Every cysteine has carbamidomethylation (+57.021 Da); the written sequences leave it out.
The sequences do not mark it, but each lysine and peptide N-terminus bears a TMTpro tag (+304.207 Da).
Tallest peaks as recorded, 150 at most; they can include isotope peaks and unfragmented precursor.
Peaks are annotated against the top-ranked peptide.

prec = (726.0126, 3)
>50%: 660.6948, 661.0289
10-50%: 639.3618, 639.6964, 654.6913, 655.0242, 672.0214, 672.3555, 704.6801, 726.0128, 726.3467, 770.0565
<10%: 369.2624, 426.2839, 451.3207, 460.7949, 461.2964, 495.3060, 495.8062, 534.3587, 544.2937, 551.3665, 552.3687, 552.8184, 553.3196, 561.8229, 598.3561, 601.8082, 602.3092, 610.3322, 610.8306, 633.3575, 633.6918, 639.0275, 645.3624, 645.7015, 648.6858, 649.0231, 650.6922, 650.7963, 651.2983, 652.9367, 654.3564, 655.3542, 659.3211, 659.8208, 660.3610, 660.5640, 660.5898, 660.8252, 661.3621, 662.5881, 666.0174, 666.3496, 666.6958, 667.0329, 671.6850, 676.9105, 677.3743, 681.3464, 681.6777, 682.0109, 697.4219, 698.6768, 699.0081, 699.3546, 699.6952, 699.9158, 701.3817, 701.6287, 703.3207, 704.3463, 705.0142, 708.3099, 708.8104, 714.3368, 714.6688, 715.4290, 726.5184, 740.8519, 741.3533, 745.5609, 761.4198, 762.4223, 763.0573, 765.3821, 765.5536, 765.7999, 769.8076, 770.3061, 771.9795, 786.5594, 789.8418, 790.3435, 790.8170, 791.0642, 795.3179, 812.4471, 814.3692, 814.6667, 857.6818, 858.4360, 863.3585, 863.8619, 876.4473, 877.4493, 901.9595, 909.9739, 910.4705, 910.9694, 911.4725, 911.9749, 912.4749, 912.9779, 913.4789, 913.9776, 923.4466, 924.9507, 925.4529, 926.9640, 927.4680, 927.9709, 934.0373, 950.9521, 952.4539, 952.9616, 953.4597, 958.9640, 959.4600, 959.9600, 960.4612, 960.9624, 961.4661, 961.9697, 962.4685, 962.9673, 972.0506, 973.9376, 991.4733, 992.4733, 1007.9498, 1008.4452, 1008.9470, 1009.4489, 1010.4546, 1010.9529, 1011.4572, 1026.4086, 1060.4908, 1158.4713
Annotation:
- 451.32: y1 +K
- 598.36: y2 +M[Oxidation]
- 761.42: y3 +Y
- 876.45: y4 +D
- 991.47: y5 +D
- 1158.47: y6 +S[Phospho]
- 369.26: b1^2 +K
- 426.28: b2^2 +N
- 650.80: b5^2 +S[Phospho]S[Phospho]D
- 708.31: b6^2 +D
- 789.84: b7^2 +Y
- 863.36: b8^2 +M[Oxidation]
- 534.36: y2-CH4SO
- 697.42: y3-CH4SO
- 812.45: y4-CH4SO
- 858.44: y4-H2O
- 1060.49: y6-H3PO4
- 460.79: b3-H3PO4^2
- 544.29: b4-H3PO4^2
- 601.81: b5-H3PO4^2
- 659.32: b6-H3PO4^2
- 740.85: b7-H3PO4^2
- 814.37: b8-H3PO4^2
- 704.68: p-CH4SO^3
- 726.01: p^3
- 461.30: b3-H3PO4^2 13C
- 602.31: b5-H3PO4^2 13C
- 651.30: b5^2 13C
- 659.82: b6-H3PO4^2 13C
- 705.01: p-CH4SO^3 13C
- 708.81: b6^2 13C
- 726.35: p^3 13C
- 741.35: b7-H3PO4^2 13C
- 762.42: y3 13C
- 790.34: b7^2 13C
- 863.86: b8^2 13C
- 877.45: y4 13C
- 992.47: y5 13C
Best hit: KNS[Phospho]S[Phospho]DDYM[Oxidation]K (almost certain)
PTMs: phosphorylation on S3, phosphorylation on S4 and oxidation on M8; Theoretical neutral mass: 2175.0142 Da; Precursor neutral mass: 2175.016 Da; Order not fixed by the main ion series: none

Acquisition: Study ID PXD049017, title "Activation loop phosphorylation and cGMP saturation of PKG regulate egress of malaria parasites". The sample analysed here came from Plasmodium falciparum 3D7. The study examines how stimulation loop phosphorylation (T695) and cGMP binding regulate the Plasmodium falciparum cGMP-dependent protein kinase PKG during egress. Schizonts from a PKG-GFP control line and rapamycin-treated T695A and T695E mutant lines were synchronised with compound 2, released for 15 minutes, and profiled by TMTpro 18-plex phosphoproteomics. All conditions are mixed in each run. Experimental condition: strain: 3D7; material: schizonts; treatment: compound 2 for 2 h then washout for 15 min; extract: phosphopeptides (SMOAC TiO2 and Fe-NTA), high pH reversed-phase fraction; tmt mix: PKG-GFP control, pkg T695A and pkg T695E lines (rapamycin treated), 3 biological x 2 technical replicates; fraction: 4. enzyme=trypsin. The peptide ions were fragmented by CID; the mass spectrometer was Orbitrap Eclipse.